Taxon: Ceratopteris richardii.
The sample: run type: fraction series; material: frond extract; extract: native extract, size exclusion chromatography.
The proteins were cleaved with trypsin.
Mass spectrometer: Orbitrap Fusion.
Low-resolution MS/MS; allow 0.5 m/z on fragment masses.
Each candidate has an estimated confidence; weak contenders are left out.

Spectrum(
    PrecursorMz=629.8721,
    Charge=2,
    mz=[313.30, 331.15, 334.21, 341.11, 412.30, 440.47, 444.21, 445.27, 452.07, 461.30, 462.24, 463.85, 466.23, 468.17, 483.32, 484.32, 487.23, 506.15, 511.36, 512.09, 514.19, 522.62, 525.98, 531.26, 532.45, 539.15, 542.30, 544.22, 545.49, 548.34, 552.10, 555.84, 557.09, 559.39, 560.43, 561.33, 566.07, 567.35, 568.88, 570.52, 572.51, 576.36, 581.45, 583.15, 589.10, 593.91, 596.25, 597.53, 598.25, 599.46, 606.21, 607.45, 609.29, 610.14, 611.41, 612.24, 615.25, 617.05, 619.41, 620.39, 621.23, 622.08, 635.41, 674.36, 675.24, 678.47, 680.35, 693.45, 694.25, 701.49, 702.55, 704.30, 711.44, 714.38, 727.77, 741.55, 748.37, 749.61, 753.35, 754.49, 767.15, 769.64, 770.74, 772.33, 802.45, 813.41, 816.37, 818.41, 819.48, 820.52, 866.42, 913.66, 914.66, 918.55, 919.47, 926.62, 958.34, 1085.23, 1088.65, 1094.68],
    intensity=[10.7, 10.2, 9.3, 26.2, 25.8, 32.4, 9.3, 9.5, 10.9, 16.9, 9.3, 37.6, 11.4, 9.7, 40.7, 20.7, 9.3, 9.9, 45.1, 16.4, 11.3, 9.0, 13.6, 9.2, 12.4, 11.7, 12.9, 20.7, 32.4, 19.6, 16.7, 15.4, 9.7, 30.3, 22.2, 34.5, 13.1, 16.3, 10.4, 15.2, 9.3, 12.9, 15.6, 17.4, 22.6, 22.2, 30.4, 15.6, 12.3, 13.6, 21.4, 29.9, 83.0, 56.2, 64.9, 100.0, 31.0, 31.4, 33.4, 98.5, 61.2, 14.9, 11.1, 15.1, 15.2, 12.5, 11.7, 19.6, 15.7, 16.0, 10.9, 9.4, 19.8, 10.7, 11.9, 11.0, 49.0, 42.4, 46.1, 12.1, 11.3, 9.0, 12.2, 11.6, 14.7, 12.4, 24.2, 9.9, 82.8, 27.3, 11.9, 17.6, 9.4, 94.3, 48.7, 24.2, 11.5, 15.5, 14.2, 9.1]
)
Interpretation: GLGIVAISSNSIK
How sure: 0.99
Other candidates: none
Molecular formula: C55H99N15O18; Precursor mass error: +0.3 ppm; Explained intensity: 22%; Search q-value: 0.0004; Precursor neutral mass: 1257.730 Da; Residues the ladder does not order: G1-L2, G3-I4, N10-K13
Assigned peaks: 461.30 y4, 548.34 y5, 635.41 y6, 748.37 y7, 819.48 y8, 918.55 y9, 1088.65 y11, 511.36 b6, 711.44 b8, 531.26 y5-NH3, 802.45 y8-NH3, 693.45 b8-H2O, 1094.68 b12-H2O, 412.30 a5, 820.52 y8 iso1, 919.47 y9 iso1